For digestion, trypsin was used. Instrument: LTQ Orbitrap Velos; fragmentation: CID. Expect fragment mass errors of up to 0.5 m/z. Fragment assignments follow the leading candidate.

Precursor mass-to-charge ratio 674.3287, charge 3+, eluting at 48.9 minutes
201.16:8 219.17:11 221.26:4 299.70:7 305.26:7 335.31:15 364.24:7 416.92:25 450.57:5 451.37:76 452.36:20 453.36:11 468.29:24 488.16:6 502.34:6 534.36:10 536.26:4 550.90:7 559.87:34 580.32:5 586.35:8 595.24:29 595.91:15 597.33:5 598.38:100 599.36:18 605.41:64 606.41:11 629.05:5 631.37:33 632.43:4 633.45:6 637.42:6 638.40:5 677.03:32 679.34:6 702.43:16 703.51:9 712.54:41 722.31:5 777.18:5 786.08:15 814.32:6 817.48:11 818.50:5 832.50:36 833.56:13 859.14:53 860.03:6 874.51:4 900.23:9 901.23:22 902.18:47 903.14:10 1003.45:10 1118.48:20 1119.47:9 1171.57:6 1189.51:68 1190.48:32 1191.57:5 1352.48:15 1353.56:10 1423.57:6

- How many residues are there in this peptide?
  Peptide length = 12 residues.

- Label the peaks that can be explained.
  {"y2": 598.38, "y1": 451.37, "b8": 1189.51, "b10 2+": 712.54, "y4": 832.50, "b7 2+": 559.87, "b2": 631.37, "b9 2+": 677.03, "b8 iso1": 1190.48, "b8 2+": 595.24, "y4 2+": 416.92, "b1": 468.29, "b7": 1118.48, "y1 iso1": 452.36, "y2 iso1": 599.36, "b3": 702.43, "b11 2+": 786.08, "y3 2+": 335.31, "b9": 1352.48, "y4 iso1": 833.56, "b4": 817.48, "b9 iso1": 1353.56, "b6": 1003.45, "b7 iso1": 1119.47, "b3 iso1": 703.51, "b8-H2O 2+": 586.35, "y2 2+": 299.70, "b7-H2O 2+": 550.90, "b10": 1423.57, "b6 2+": 502.34, "b8-H2O": 1171.57, "y2-H2O": 580.32, "b4 iso1": 818.50, "b2 iso1": 632.43, "b5": 874.51}

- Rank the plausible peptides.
  - [iTRAQ8plex]-YYADGEDAYAM[Oxidation]K[iTRAQ8plex], confident

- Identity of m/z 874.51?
  The annotation at m/z 874.51 is b5, which stands for the first 5 residues (YYADG), charge 1+.

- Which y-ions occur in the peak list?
  y1, y2, y3 and y4.

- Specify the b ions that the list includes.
  b1, b2, b3, b4, b5, b6, b7, b8, b9, b10 and b11.

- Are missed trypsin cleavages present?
  Zero missed sites.